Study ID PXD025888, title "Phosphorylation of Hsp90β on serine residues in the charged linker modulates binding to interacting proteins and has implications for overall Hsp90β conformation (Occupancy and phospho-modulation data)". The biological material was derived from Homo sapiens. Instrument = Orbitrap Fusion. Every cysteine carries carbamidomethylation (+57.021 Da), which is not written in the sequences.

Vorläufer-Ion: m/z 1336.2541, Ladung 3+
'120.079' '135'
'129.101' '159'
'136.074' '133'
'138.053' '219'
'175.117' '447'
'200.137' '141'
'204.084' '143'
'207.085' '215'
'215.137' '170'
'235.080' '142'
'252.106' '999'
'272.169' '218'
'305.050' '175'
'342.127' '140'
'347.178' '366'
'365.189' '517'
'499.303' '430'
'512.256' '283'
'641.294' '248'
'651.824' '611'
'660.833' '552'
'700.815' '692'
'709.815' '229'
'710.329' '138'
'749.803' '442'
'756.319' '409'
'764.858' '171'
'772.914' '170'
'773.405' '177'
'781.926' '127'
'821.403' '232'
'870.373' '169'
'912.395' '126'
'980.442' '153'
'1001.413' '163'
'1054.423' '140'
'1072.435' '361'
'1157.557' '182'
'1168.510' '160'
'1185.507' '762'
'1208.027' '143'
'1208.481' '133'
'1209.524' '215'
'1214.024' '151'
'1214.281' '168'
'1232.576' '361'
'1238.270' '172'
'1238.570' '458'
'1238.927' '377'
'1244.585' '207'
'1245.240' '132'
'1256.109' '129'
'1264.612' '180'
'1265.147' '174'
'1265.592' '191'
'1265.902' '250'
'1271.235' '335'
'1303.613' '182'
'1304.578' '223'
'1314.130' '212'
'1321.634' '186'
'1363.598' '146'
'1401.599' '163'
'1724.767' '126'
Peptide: none found
Neutral mass: 4005.740 Da